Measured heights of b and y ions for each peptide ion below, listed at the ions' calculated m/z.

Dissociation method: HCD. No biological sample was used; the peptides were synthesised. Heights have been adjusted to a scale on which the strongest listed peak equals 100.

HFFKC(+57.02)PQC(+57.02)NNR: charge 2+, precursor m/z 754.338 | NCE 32
175.12 (6) = y1
285.13 (100) = b2
403.20 (2) = y3
432.20 (16) = b3
538.74 (6) = y8(2+)
560.30 (5) = b4
563.24 (4) = y4
612.27 (5) = y9(2+)
685.81 (16) = y10(2+)
691.29 (3) = y5
720.33 (4) = b5
788.35 (74) = y6
945.44 (2) = b7
948.38 (59) = y7
1076.47 (43) = y8
1223.54 (100) = y9
1370.61 (22) = y10

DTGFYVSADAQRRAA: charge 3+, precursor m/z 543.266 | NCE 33
161.09 (8) = y2
217.08 (13) = b2
274.10 (6) = b3
301.18 (1) = y5(2+)
317.19 (2) = y3
336.70 (24) = y6(2+)
394.21 (1) = y7(2+)
421.17 (2) = b4
429.73 (3) = y8(2+)
473.25 (27) = y9(2+)
522.78 (48) = y10(2+)
604.31 (84) = y11(2+)
672.39 (3) = y6
677.85 (23) = y12(2+)
706.36 (100) = y13(2+)
945.49 (2) = y9

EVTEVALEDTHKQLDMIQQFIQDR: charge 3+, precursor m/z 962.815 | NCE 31
175.12 (100) = y1
229.12 (68) = b2
290.15 (10) = y2
330.17 (67) = b3
418.20 (29) = y3
459.21 (57) = b4
531.29 (30) = y4
558.28 (19) = b5
629.31 (19) = b6
678.36 (42) = y5
740.87 (6) = b13(2+)
742.40 (7) = b7
797.41 (6) = b14(2+)
806.42 (48) = y6
900.46 (17) = y14(2+)
934.47 (81) = y7
950.99 (16) = y15(2+)
1008.50 (12) = y16(2+)
1047.56 (25) = y8
1073.02 (12) = y17(2+)
1129.57 (22) = y18(2+)
1165.08 (42) = y19(2+)
1178.60 (45) = y9
1214.62 (20) = y20(2+)
1293.63 (33) = y10
1329.66 (17) = y22(2+)
1406.71 (20) = y11
1534.77 (25) = y12
1662.86 (12) = y13

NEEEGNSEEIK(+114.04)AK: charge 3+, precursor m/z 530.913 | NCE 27
147.11 (15) = y1
218.15 (42) = y2
230.65 (2) = y3(2+)
244.09 (48) = b2
287.19 (11) = y4(2+)
351.71 (3) = y5(2+)
373.14 (17) = b3
416.23 (2) = y6(2+)
459.75 (11) = y7(2+)
460.29 (100) = y3
502.18 (13) = b4
516.77 (5) = y8(2+)
545.28 (15) = y9(2+)
559.20 (8) = b5
573.37 (81) = y4
609.80 (16) = y10(2+)
673.24 (14) = b6
674.32 (18) = y11(2+)
702.41 (95) = y5
738.84 (7) = y12(2+)
760.27 (17) = b7
831.46 (21) = y6
889.32 (4) = b8
918.49 (14) = y7
1018.36 (6) = b9
1032.53 (2) = y8
1089.55 (5) = y9

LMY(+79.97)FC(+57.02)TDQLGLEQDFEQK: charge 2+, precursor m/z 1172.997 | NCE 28
147.11 (5) = y1
245.13 (17) = b2
275.17 (17) = y2
404.21 (7) = y3
488.16 (81) = b3
551.28 (23) = y4
635.23 (26) = b4
666.31 (16) = y5
794.37 (27) = y6
923.41 (38) = y7
1011.34 (14) = b7
1036.49 (13) = y8
1093.52 (100) = y9
1139.39 (14) = b8
1206.60 (40) = y10
1252.48 (15) = b9
1334.66 (13) = y11
1449.69 (21) = y12
1550.73 (15) = y13
1710.76 (13) = y14
1857.83 (8) = y15